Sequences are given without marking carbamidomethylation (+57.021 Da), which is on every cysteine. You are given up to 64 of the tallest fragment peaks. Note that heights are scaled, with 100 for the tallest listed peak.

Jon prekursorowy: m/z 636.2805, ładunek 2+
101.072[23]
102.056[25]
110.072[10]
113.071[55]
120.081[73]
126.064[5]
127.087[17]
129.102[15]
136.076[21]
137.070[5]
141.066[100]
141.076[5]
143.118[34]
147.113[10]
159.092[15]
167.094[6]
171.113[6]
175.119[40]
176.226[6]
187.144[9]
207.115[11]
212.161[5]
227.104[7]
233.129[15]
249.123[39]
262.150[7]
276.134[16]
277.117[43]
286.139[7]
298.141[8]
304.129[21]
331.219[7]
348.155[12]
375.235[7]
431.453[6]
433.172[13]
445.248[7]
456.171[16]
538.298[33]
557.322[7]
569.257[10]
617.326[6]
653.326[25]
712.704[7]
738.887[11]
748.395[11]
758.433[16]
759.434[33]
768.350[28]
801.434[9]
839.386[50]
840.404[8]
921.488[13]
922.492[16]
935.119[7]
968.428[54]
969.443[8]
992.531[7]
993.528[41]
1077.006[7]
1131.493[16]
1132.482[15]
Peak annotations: {"102.056": "Imm-E", "113.071": "a1", "136.076": "Imm-Y", "141.066": "b1", "175.119": "y1", "262.150": "y2", "276.134": "a2", "304.129": "b2", "375.235": "y3", "433.172": "b3", "538.298": "y4", "653.326": "y5", "768.350": "y6", "839.386": "y7", "968.428": "y8", "1131.493": "y9"}
ID: (carb)-PYEADDYLSR
Reliability: 85%
Mods: carbamylation on the N-terminus | Formula: C55H78N14O21 | Precursor mass error: -0.1 ppm | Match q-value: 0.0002 | Order not shown by the fragments: none

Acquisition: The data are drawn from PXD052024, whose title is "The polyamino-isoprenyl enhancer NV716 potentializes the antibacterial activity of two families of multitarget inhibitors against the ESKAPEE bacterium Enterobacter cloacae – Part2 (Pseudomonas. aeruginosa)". The analysed material came from Pseudomonas aeruginosa BWHPSA046. Target proteins of the cyclophostin/cyclipostin analog inhibitor probe CyC32yne were captured from a total lysate of Pseudomonas aeruginosa PAO1 by click-chemistry activity-based protein profiling. Probe-treated lysate was compared with a DMSO control lysate by label-free proteomics. Sample details: strain: PAO1; material: total cell lysate; extract: streptavidin enrichment of desthiobiotin-clicked proteins. The proteins underwent trypsin digestion. Spectra from Q Exactive Plus. Charge deconvolution was applied to those fragments whose charge was readable.